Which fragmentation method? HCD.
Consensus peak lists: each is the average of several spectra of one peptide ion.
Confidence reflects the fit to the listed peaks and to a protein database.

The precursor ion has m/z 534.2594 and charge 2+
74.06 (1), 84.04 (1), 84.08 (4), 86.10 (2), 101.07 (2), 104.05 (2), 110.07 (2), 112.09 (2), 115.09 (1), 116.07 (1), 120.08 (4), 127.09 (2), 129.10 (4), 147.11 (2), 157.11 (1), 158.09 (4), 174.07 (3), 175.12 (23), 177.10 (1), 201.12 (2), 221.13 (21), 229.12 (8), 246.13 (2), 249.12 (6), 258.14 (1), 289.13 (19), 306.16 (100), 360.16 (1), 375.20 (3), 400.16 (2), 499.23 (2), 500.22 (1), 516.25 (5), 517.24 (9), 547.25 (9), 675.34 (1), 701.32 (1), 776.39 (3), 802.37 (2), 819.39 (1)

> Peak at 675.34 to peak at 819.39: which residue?
With a residue mass of 144.05, threonine (T) with carbamylation matches the gap of 144.05.

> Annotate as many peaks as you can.
74.06 (a1) | 84.04 (Imm-E-H2O) | 84.08 (Imm-K-NH3) | 112.09 (Imm-R-NH3) | 120.08 (Imm-F) | 157.11 (y1-H2O) | 158.09 (y1-NH3) | 175.12 (y1) | 221.13 (a2) | 249.12 (b2) | 375.20 (y3) | 547.25 (y5) | 675.34 (y6) | 802.37 (y7-NH3) | 819.39 (y7)

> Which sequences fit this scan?
TFT[+43.0058]KGDAER (confidence 99%)

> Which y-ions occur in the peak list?
y1, y3, y5, y6 and y7.